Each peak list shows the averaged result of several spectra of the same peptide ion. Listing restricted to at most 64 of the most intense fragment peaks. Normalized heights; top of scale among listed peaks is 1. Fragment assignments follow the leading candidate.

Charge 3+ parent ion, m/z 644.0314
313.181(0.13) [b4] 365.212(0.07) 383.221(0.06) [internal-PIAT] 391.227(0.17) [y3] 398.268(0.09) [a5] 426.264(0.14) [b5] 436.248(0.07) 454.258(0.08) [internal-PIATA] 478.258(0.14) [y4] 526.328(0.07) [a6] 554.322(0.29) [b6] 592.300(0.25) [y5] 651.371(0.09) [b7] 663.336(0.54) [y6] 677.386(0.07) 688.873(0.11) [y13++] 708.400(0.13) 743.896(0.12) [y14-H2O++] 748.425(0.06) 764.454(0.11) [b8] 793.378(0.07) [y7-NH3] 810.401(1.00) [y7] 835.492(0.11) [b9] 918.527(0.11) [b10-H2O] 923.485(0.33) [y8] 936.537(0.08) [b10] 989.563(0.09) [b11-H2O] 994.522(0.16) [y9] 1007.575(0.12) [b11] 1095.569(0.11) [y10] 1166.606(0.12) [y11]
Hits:
#1 AGLALQPIATAIFANSPFK: secure, 99%
Formula: C91H144N22O24
Calculated monoisotopic mass: 1929.0724 Da
Intensity explained: 92%

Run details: This one is from Zea mays. Fragmented using CID.